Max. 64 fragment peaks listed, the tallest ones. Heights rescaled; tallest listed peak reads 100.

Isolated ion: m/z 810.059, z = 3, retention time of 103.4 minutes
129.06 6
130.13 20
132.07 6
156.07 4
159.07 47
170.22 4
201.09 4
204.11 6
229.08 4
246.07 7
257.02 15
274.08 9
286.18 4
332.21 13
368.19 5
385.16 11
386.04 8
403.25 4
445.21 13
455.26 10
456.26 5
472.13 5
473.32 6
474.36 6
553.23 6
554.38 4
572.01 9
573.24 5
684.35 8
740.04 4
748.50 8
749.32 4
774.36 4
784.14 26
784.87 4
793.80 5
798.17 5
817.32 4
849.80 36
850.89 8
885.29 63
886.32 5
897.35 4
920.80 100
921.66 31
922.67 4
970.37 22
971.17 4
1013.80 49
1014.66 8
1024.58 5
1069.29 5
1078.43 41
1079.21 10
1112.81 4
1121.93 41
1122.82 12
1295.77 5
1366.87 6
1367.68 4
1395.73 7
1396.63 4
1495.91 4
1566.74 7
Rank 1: WSESVAAMAEAGVDRFFELGAGK
Estimated confidence: high
PTMs: none
Chemical formula: C108H162N28O34S
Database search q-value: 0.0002
Neutral mass: 2427.155 Da
Order taken from the database: G12-D14, R15-E18, G20-A21, G22-K23
Assignments: 130.13 (y_1-NH3), 159.07 (imm W), 204.11 (y_2), 246.07 (a_2), 257.02 (y_3-H2O or b_2-NH3), 274.08 (b_2), 332.21 (y_4), 385.16 (b_3-H2O), 403.25 (b_3), 445.21 (y_5), 472.13 (b_4-H2O), 684.35 (y_13²⁺), 748.50 (y_14²⁺), 784.14 (y_15²⁺), 849.80 (y_16²⁺), 885.29 (y_17²⁺), 920.80 (y_18²⁺), 970.37 (y_19²⁺), 1013.80 (y_20²⁺), 1024.58 (y_9), 1078.43 (y_21²⁺), 1121.93 (y_22²⁺), 1295.77 (y_12), 1366.87 (y_13), 1367.68 (y_13+i), 1495.91 (y_14), 1566.74 (y_15)

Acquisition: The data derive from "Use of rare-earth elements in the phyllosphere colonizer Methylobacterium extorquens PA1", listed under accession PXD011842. Taxonomy: Methylorubrum extorquens PA1. The digesting enzyme was trypsin. Mass spectrometer: Orbitrap Fusion. Fragmentation method: HCD. Fragments were measured at unit resolution, so match them within 0.5 m/z.